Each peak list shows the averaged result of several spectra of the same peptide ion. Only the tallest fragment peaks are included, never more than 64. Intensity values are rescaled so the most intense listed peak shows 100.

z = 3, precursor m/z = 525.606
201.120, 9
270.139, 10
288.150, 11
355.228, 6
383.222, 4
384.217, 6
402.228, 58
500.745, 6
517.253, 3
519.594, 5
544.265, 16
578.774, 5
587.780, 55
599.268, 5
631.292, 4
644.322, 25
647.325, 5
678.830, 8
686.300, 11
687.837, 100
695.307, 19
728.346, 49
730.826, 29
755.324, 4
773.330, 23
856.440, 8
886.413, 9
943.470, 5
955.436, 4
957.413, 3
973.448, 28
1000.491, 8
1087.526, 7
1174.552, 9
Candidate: SLSLSSGSKPNDPSAK (0.99)
Modified residues: none
Intensity explained: 74%
Bonds covered: 11 of 15
Ion assignments: 687.837 -> y14^2; 402.228 -> y4; 587.780 -> y12^2; 728.346 -> y7; 644.322 -> y13^2; 544.265 -> y11^2; 288.150 -> b3; 270.139 -> b3-18; 1174.552 -> y12; 201.120 -> b2; 678.830 -> y14-18^2; 1000.491 -> y10; 856.440 -> y8; 1087.526 -> y11; 500.745 -> y10^2; 384.217 -> y4-18; 578.774 -> b12-17^2; 943.470 -> y9; 519.594 -> p-18^3; 383.222 -> b4-18; 631.292 -> y6; 517.253 -> y5

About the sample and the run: This sample is of Zea mays origin. Ions fragmented via CID.